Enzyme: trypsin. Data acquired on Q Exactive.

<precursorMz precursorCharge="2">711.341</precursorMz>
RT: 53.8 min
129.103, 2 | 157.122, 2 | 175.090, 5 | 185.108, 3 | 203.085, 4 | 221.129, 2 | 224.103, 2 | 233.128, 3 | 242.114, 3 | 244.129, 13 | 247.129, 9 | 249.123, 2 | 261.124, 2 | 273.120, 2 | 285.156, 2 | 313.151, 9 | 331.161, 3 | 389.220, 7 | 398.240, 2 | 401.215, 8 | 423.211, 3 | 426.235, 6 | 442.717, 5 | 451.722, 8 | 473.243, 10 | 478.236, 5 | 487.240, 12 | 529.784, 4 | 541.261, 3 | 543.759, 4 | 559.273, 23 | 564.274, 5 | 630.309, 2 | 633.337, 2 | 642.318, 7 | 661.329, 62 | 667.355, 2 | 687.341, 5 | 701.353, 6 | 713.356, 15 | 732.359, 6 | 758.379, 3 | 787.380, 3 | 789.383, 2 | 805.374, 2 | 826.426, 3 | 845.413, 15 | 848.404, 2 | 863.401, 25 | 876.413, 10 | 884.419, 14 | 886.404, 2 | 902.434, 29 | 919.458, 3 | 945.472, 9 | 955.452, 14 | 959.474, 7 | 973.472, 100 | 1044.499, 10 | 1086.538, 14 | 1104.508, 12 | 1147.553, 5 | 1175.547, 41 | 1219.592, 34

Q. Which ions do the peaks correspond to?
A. 247.13: y2; 559.27: y6; 630.31: y7; 687.34: y8; 959.47: y11; 1219.59: y13; 203.09: b2; 863.40: b9; 1104.51: b12; 1175.55: b13; 541.26: y6-H2O; 845.41: b9-H2O; 423.21: b9-H2O^2; 543.76: b12-H2O^2; 175.09: a2; 1147.55: a13; 224.10: internal-PSG-H2O; 242.11: internal-PSG; 273.12: internal-GSGA; 313.15: internal-SGAP; 389.22: internal-PYK; 426.24: internal-PSGAL

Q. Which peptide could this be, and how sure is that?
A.
  MAPYKGSGAPSGALD: 99%

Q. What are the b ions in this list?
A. b2, b9, b12 and b13.